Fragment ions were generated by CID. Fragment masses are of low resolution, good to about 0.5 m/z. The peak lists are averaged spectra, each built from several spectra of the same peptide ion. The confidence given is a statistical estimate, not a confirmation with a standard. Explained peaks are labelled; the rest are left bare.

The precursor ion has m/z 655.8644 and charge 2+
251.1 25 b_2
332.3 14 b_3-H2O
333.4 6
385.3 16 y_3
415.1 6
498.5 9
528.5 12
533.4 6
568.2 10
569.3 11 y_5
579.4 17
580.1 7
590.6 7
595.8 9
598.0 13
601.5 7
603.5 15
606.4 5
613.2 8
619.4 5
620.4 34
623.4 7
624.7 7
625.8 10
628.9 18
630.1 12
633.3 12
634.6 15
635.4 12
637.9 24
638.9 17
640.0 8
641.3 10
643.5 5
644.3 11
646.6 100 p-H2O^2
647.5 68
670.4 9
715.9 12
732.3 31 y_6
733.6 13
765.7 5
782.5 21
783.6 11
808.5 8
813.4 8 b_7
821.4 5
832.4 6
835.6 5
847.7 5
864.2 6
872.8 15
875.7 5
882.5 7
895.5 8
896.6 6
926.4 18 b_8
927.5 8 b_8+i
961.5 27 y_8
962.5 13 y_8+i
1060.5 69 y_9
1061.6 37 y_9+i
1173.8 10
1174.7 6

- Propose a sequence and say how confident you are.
  HLVNDYALPLR
Estimated probability: 99%

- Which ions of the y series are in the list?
  y3, y5, y6, y8 and y9.

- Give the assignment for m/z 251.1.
  m/z 251.1 is identified as b_2, representing the first 2 residues (HL), charge 1+.